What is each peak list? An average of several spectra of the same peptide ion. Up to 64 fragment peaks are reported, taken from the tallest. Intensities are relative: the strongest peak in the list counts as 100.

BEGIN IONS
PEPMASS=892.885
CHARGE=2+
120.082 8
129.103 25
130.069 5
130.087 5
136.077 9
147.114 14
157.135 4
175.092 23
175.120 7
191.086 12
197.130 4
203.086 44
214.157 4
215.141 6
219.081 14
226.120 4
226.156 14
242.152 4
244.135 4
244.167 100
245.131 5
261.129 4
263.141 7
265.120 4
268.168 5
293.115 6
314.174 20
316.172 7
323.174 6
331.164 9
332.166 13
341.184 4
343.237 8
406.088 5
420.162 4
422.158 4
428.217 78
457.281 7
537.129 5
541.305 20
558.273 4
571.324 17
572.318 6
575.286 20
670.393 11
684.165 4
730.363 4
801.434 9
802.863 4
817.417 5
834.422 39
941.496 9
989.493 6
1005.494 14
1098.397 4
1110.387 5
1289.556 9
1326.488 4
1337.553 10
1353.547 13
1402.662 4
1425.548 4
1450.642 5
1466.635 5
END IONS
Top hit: MAIC[+57.0215]GSC[+57.0215]GM[+15.9949]MVNNVPK (possible); MAIC[+57.0215]GSC[+57.0215]GMM[+15.9949]VNNVPK (unlikely); M[+15.9949]AIC[+57.0215]GSC[+57.0215]GMMVNNVPK (unlikely)
Localization is not certain.
Source protein: Fumarate reductase iron-sulfur subunit (frdB, P0AC47); Location: 60-75; Species: Escherichia coli
Annotation for the first candidate: 129.103 y1-H2O | 130.087 y1-NH3 | 147.114 y1 | 175.092 a2 | 203.086 b2 | 226.156 y2-H2O | 244.167 y2 | 316.172 b3 | 343.237 y3 | 457.281 y4 | 571.324 y5 | 572.318 y5+i | 670.393 y6 | 801.434 y7 | 941.496 y9-CH4SO | 1005.494 y9

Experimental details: Species sampled: Escherichia coli. Precursor fragmentation: HCD.